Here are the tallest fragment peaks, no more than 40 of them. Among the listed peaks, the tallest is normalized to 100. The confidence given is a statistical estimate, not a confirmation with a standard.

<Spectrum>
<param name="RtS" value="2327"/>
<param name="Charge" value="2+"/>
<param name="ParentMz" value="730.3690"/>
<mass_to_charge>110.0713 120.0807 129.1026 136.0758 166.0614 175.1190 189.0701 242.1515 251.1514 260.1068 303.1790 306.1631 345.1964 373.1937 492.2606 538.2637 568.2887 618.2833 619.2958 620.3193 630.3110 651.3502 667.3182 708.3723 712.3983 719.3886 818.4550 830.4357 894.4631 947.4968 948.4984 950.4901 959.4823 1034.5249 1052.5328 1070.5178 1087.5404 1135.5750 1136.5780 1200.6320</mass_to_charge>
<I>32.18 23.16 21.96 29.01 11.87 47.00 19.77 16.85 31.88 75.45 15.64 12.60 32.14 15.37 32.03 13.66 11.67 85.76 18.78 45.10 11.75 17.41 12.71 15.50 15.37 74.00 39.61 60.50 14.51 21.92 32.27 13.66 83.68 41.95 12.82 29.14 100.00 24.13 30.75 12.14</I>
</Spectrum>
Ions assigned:
m/z 175.1190: y1
m/z 303.1790: y2
m/z 618.2833: y5
m/z 830.4357: y7
m/z 959.4823: y8
m/z 1087.5404: y9
m/z 1200.6320: y10
m/z 189.0701: b2
m/z 260.1068: b3
m/z 373.1937: b4
m/z 1070.5178: y9-17
m/z 345.1964: a4
m/z 242.1515: int(IQ)
Call: MGAIQEVLGEEQR (confidence 90%)
Molecular formula: C60H102N18O22S; Monoisotopic mass: 1458.7137 Da; Error: +6.7 ppm; Backbone bonds with an ion: 8 of 12; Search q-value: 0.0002
Probable co-eluting peptide: LHTADIGGQGTTSEVVQSVMR, charge 3, m/z 729.37; its peaks: b2 251.1514, y4 492.2606, b5 538.2637, y5 620.3193, b6 651.3502, b7 708.3723, y6 719.3886, y7 818.4550, y8 947.4968, y10 1135.5750

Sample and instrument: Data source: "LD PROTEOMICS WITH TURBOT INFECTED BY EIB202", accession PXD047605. Origin (species): Scophthalmus maximus. Experimental condition: material: liver lipid droplets; time: 48 hours post-injection; treatment: PBS injection (control). For digestion, trypsin was used. Instrument used: Q Exactive HF. Fragmentation used: HCD.